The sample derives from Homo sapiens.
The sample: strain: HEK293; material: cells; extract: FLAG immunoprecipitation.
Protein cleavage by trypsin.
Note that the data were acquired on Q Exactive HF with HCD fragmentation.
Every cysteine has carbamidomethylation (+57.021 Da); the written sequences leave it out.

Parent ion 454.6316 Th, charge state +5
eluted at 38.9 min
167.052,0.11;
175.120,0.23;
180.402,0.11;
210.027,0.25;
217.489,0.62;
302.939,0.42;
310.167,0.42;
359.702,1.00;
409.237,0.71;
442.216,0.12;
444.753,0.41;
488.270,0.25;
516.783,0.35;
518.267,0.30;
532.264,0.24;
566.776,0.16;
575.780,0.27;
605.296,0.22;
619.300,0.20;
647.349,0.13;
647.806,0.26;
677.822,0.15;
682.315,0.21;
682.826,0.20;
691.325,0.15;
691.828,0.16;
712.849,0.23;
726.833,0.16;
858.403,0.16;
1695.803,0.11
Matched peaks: 175.120 (y1), 310.167 (y6(2+)), 359.702 (y7(2+)), 409.237 (y8(2+)), 444.753 (y9(2+)), 488.270 (y10(2+)), 516.783 (y11(2+)), 442.216 (b6), 532.264 (b12(2+)), 575.780 (b13(2+)), 619.300 (b14(2+)), 647.806 (b15(2+)), 691.325 (b16(2+)), 726.833 (b17(2+)), 566.776 (b13-H2O(2+)), 682.315 (b16-H2O(2+)), 691.828 (b16(2+) isotope)
Suggested sequence: GRGGGGGGFRGFSSGSAVVSGGSRR
P(correct): 0.90
Mods: none
Calculated mass: 2268.1220 Da
Backbone bonds with an ion: 10 of 24
Source protein: Keratin, type II cytoskeletal 2 epidermal (KRT2, P35908)
Residues: 11-35
Neutral mass: 2268.122 Da
Order not fixed by the main ion series: G1-G6, G7-F12, S20-R24